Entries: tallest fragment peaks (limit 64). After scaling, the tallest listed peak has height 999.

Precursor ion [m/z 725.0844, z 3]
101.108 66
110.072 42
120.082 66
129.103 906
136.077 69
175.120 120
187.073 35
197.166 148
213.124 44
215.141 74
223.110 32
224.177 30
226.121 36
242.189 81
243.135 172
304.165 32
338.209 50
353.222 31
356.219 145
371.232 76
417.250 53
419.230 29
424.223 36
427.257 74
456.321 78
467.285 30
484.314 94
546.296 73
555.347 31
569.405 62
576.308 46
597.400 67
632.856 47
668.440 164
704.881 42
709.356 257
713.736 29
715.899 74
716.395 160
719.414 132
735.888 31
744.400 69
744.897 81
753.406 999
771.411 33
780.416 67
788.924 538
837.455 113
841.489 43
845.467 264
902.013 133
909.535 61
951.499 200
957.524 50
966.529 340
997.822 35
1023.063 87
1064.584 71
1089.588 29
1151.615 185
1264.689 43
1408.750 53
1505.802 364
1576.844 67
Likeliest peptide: KIEIIAPGSLSLNKYEIER, probability 99%
Molecular formula: C98H165N25O30
Precursor error: +7.3 ppm
Bond coverage: 17 of 18
Protein match: Uncharacterized protein (SAMN02745219_02005, A0A1M6HG52)
Order not fixed by the main ion series: G8-S9
Assigned peaks: 101.108 a1, 136.077 immonium Y, 175.120 y1, 215.141 int(IE-CO), 224.177 b2-H2O, 226.121 int(APG), 242.189 b2, 243.135 int(IE), 304.165 y2, 338.209 int(IEI-H2O), 353.222 b3-H2O, 356.219 int(IEI), 371.232 b3, 417.250 y3, 419.230 y6(2+), 427.257 int(EIIA), 456.321 a4, 467.285 b4-NH3, 484.314 b4, 546.296 y4, 569.405 a5, 576.308 y9(2+), 597.400 b5, 632.856 y10(2+), 668.440 b6, 704.881 y12(2+), 709.356 y5, 719.414 prec-NH3(3+), 744.400 y13-H2O(2+), 744.897 y13-NH3(2+), 753.406 y13(2+), 780.416 y14-NH3(2+), 788.924 y14(2+), 837.455 y6, 845.467 y15(2+), 902.013 y16(2+), 909.535 b9, 951.499 y7, 957.524 y17-H2O(2+), 966.529 y17(2+), 1023.063 y18(2+), 1064.584 y8, 1151.615 y9, 1264.689 y10, 1408.750 y12, 1505.802 y13, 1576.844 y14

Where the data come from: The analysed material came from Desulfofundulus sp. TPOSR. Sample conditions: strain: TPOSR (DSM 110707); genome: GCF_011393055.1; material: cells; treatment: lactate (20 mM) as electron donor; time: mid-exponential phase. Protease for the digest: trypsin. Spectra were recorded on Orbitrap Exploris 480 using HCD fragmentation.